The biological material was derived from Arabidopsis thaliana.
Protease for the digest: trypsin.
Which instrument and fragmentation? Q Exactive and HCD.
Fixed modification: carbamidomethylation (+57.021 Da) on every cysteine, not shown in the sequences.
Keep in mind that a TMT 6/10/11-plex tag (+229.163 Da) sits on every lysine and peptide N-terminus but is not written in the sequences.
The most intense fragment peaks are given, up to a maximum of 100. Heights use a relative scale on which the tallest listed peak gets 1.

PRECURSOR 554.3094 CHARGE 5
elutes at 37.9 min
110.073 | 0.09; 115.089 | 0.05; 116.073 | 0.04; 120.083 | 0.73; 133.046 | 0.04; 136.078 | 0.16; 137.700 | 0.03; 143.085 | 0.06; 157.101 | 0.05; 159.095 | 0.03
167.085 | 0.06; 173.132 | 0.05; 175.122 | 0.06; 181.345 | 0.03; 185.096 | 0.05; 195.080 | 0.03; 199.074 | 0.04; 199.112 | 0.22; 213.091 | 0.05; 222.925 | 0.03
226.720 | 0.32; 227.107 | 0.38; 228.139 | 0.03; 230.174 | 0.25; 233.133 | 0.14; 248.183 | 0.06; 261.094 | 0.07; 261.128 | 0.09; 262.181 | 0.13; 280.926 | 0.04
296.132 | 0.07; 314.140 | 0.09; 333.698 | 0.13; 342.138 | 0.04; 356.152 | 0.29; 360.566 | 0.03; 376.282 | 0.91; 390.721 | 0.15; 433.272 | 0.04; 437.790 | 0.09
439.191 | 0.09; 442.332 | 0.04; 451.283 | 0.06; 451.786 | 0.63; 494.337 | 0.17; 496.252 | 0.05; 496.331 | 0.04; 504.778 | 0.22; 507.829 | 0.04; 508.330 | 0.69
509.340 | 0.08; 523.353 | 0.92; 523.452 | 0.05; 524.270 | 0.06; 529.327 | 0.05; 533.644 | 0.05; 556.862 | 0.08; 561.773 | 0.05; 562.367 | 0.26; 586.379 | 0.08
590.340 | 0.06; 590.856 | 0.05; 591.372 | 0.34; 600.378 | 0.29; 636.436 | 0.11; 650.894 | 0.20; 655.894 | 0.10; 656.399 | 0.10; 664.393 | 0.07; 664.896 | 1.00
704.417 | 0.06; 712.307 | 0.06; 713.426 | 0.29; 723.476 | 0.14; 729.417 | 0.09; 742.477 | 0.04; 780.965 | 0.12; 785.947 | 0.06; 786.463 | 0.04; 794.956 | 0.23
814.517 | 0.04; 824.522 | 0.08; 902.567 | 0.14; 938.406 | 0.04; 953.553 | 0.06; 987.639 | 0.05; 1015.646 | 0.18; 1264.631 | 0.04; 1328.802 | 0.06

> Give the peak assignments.
376.282: y1 +K; 523.353: y2 +F; 262.181: y2^2; 636.436: y3 +L; 723.476: y4 +S; 824.522: y5 +T; 953.553: y6 +E; 590.340: y8^2 +PE; 902.567: b3 +KWE; 451.786: b3^2; 1015.646: b4 +I; 508.330: b4^2; 556.862: b5^2 +P; 600.378: b6^2 +S; 1328.802: b7 +E; 664.896: b7^2; 713.426: b8^2 +P; 794.956: b9^2 +Y; 591.372: b6-H2O^2; 655.894: b7-H2O^2; 704.417: b8-H2O^2; 785.947: b9-H2O^2; 157.101: int PS-CO; 167.085: int PS-H2O; 185.096: int PS; 199.112: int EP-CO; 227.107: int EP; 233.133: int PY-CO; 261.128: int PY; 296.132: int PSE-H2O; 314.140: int PSE; 356.152: int PEE; 120.083: immonium F; 136.078: immonium Y; 159.095: immonium W; 230.174: tag ion; 656.399: b7-H2O^2 isotope

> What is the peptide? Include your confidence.
* KWEIPSEPYPEETSLFK [strong, 90%]

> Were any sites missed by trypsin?
1 skipped, after K1.

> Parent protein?
Alpha-amylase 3, chloroplastic (AMY3, Q94A41), residues 316 to 332 (shared; other genes: 1).

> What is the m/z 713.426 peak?
The peak at m/z 713.426 belongs to b8^2, i.e. the first 8 residues (KWEIPSEP), charge 2+.

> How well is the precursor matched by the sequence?
The calculated m/z is 554.3091, so the error is +0.6 ppm.